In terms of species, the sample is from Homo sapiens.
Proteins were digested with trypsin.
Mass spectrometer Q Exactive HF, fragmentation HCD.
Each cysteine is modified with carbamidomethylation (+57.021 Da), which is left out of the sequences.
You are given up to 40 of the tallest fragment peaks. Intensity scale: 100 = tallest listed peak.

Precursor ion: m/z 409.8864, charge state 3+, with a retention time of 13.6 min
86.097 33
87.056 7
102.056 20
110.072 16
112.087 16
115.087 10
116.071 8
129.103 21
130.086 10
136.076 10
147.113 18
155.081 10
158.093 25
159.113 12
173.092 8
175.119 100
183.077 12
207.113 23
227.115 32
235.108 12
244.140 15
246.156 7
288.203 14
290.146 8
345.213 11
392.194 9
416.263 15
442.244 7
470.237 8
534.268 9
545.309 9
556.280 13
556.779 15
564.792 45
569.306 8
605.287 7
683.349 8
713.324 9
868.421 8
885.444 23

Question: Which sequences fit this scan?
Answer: VSRPENEQLR
Posterior probability: 99%

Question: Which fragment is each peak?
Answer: y1 (175.119) | y2 (288.203) | y3 (416.263) | y4 (545.309) | y7 (885.444) | y9(2+) (564.792) | b5 (569.306) | b6 (683.349) | y1-NH3 (158.093) | y7-NH3 (868.421) | y9-NH3(2+) (556.280) | a2 (159.113) | int SR (244.140) | int SRPE (470.237) | immonium L/I (86.097) | immonium N (87.056) | immonium E (102.056) | immonium R-NH3 (112.087) | y9-NH3(2+)+i (556.779)